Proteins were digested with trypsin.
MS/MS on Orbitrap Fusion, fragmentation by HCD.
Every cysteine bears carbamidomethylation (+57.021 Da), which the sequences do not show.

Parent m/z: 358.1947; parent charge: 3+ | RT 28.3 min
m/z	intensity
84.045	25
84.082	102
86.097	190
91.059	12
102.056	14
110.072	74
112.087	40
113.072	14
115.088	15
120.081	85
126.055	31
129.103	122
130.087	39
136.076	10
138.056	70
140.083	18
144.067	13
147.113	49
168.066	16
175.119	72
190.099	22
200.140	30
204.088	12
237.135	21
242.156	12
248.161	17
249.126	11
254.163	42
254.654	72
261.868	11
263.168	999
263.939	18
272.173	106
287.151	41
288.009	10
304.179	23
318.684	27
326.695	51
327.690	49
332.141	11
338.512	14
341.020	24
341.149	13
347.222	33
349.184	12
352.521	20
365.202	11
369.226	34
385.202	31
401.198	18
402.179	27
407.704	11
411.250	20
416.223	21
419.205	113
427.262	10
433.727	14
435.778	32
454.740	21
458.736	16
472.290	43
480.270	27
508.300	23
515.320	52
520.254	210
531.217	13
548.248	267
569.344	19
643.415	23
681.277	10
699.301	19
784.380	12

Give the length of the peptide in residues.
Residues: 8.

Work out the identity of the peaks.
175.119 (y1 +R); 272.173 (y2 +P); 263.168 (y4^2+ +PR); 327.690 (y5^2+ +E); 385.202 (y6^2+ +D); 304.179 (b2 +FR); 419.205 (b3 +D); 548.248 (b4 +E); 254.163 (y2-H2O); 411.250 (y3-NH3); 508.300 (y4-NH3); 254.654 (y4-NH3^2+); 318.684 (y5-H2O^2+); 454.740 (y7-NH3^2+); 287.151 (b2-NH3); 402.179 (b3-NH3); 531.217 (b4-NH3); 784.380 (b6-NH3); 520.254 (a4); 352.521 (p-NH3^3+); 84.045 (Imm-E-H2O); 102.056 (Imm-E); 112.087 (Imm-R-NH3); 120.081 (Imm-F)

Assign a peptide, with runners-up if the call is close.
FRDEPRPR
Reliability: confident, 99%

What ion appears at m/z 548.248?
m/z 548.248 is assigned as b4, that is, the first 4 residues (FRDE), charge 1+.

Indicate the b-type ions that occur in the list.
b2, b3 and b4.

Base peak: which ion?
Ion y4^2+ is the peak at m/z 263.168: the last 4 residues (PRPR), charge 2+.